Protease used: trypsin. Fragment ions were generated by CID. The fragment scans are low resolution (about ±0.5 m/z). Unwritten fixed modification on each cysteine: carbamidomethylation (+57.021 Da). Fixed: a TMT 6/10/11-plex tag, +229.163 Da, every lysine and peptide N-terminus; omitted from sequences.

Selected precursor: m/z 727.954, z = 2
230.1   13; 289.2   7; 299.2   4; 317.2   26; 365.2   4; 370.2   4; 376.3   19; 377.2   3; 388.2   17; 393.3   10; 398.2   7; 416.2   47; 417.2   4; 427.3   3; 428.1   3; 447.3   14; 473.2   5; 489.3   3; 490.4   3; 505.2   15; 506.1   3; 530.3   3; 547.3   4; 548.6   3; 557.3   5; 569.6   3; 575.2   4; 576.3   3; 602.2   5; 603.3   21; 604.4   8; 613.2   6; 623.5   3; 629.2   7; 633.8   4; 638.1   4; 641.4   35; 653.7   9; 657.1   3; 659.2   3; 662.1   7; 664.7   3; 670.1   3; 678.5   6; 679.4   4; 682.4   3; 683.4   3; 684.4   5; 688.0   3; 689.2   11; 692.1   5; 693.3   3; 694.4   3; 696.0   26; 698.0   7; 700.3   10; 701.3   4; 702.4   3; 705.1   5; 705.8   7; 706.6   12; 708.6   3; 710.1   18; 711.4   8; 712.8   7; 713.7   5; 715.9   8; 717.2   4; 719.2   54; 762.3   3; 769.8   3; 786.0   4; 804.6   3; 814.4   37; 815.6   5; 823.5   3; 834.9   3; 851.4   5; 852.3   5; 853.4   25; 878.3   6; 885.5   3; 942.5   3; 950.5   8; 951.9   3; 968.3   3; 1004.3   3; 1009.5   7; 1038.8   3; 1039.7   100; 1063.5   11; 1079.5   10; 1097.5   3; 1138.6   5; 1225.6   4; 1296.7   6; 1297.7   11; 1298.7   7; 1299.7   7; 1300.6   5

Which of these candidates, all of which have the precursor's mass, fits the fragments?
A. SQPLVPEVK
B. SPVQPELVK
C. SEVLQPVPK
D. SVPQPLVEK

Final answer: D, SVPQPLVEK.

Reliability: 99%
Peaks accounted for: y7 at 1039.7, precursor-H2O²⁺ at 719.2, b2 at 416.2, y5 at 814.4, b4 at 641.4, b1 at 317.2, y1 at 376.3, a2 at 388.2, y2 at 505.2, b8 at 1079.5, y4-NH3 at 700.3, b7 at 950.5, b2-H2O at 398.2, a1 at 289.2, y8 at 1138.6, y5 13C at 815.6, b6 at 851.4, y4-NH3 13C at 701.3, b2 13C at 417.2, y2 13C at 506.1, y1 13C at 377.2, y6 at 942.5